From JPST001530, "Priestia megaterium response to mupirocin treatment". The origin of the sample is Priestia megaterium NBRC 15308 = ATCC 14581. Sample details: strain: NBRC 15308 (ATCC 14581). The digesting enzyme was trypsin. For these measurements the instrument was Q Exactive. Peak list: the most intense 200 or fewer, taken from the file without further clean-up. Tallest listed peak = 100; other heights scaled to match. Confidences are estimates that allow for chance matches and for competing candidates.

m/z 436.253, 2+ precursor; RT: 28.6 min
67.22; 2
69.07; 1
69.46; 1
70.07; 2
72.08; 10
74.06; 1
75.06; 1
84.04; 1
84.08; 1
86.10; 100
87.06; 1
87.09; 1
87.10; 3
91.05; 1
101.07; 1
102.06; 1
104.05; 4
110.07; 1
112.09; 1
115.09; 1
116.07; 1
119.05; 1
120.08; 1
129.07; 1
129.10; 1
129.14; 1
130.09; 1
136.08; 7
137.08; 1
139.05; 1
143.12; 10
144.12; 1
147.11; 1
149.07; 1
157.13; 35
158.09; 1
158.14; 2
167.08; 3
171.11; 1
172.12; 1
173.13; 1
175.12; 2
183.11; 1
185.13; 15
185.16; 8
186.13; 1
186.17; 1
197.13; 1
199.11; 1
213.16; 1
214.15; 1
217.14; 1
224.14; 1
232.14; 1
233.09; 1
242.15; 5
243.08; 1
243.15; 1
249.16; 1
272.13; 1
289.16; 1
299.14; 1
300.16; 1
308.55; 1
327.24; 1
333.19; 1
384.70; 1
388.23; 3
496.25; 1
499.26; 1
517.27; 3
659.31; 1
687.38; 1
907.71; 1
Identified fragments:
175.12	y1 +R
289.16	y2 +N
388.23	y3 +V
517.27	y4 +E
687.38	y6 +GI
185.13	b2 +LA
242.15	b3 +G
158.09	y1-17
272.13	y2-17
499.26	y4-18
224.14	b3-18
157.13	a2
214.15	a3
101.07	int AG-28
129.07	int AG
143.12	int GI-28
171.11	int GI
300.16	int GIE
72.08	imm. V
84.04	imm. E-18
86.10	imm. L/I
87.06	imm. N
102.06	imm. E
112.09	imm. R-17
87.10	imm. L/I 13C
144.12	int GI-28 13C
158.14	a2 13C
186.13	b2 13C
243.15	b3 13C
Leading candidate: LAGIEVNR
How sure: near certain
Other contenders: none close
Mods: none
Calculated mass: 870.4923 Da
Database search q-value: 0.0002
Taxon: Priestia megaterium
Observed mass: 870.491 Da
Order not shown by the fragments: L1-A2